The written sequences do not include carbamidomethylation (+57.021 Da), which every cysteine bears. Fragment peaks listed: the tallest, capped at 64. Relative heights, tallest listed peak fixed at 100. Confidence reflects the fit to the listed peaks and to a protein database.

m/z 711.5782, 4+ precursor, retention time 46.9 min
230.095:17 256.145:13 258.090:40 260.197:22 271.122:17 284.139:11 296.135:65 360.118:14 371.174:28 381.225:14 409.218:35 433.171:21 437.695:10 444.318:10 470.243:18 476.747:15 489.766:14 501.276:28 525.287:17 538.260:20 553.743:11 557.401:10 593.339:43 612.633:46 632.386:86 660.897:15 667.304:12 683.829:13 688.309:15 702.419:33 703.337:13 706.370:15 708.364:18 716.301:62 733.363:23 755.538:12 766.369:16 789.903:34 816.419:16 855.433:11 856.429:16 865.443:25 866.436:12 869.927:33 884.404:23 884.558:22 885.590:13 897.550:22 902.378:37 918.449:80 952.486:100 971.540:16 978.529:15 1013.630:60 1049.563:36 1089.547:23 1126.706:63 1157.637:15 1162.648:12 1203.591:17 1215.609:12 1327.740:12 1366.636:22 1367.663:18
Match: [Acetyl]-M[Oxidation]EGYPWWPCLVYNHPFDGTFIR (85%)
Elemental formula: C135H179N31O34S2; Precursor error: +5.8 ppm; Bond coverage: 11 of 21; Protein: DNA mismatch repair protein Msh6 (MSH6, P52701); Organism: Homo sapiens
Peak identities: internal-PCL (371.174), internal-PCLV (470.243), y8^2+ (476.747), y5 (593.339), y15^3+ (612.633), y11^2+ (683.829), y6 (708.364), y12^2+ (733.363), y13^2+ (789.903), y7 (855.433), y14^2+ (869.927), y15^2+ (918.449), y8 (952.486), y9 (1089.547), y10 (1203.591)

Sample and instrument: Species sampled: Homo sapiens. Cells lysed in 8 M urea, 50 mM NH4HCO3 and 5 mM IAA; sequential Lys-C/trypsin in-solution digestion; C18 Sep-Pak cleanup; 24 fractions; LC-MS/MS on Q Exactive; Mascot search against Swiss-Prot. Sample details: run type: fraction series; strain: MHCC97H; material: cells; health: hepatocellular carcinoma; method: Q Exactive, data-dependent LC-MS/MS; fraction: fraction 19. Fragmentation = HCD.